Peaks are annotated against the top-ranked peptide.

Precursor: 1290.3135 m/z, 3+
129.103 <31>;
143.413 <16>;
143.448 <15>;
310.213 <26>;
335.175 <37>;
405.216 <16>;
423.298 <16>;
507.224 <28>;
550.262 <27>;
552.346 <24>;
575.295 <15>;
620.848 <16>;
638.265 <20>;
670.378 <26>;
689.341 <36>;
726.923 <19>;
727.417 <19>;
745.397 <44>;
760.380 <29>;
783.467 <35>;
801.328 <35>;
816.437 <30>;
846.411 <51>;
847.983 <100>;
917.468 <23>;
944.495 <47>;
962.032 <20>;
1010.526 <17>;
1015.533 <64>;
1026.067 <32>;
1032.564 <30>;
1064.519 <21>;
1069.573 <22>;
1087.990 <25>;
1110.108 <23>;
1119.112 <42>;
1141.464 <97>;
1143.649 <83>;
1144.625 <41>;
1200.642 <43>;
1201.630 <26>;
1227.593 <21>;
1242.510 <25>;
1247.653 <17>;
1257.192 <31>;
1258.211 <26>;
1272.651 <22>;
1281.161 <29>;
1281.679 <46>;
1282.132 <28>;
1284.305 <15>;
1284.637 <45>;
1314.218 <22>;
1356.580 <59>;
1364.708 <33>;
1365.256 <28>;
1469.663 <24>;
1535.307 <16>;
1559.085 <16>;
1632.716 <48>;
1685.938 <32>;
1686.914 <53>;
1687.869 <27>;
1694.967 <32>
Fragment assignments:
mz,ion
335.175,y3
507.224,y5
638.265,y6
801.328,y7
1141.464,y10
1242.510,y11
1356.580,y12
1469.663,y13
1632.716,y14
1087.990,y19^2
575.295,b5
745.397,b7
816.437,b8
944.495,b9
1015.533,b10
1143.649,b11
620.848,b12^2
670.378,b13^2
726.923,b14^2
783.467,b15^2
1694.967,b16
847.983,b16^2
962.032,b18^2
1026.067,b19^2
1069.573,b20^2
1119.112,b21^2
1200.642,b22^2
1257.192,b23^2
1314.218,b24^2
1364.708,b25^2
129.103,y1-H2O
1110.108,b21-H2O^2
1284.305,precursor-H2O^3
1284.637,precursor-NH3^3
310.213,PVL internal
423.298,PVLL internal
Best match: FGVRDAVAQAKPVLLEPMQSVYINTPQDYMGDGMK
Certainty: 0.99
PTMs: none
Formula: C171H270N44O52S3
Share of listed intensity explained: 63%
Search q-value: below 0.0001
Protein's organism: Methanococcus maripaludis
Measured neutral mass: 3867.919 Da
Residues whose order the peaks leave open: F1-D5, A6-V7, P17-M18, P26-D28, G31-D32, G33-K35

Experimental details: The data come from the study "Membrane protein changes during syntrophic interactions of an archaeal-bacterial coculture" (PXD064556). The study covers Nitratidesulfovibrio vulgaris str. Hildenborough and Methanococcus maripaludis S2. Conditions of this sample: treatment: monoculture; material: whole cells; medium: CCMA medium, anaerobic, 37 °C; time: stationary phase. Enzyme used for proteolysis: trypsin. The peptide ions were fragmented by HCD; the mass spectrometer was Orbitrap Exploris 480.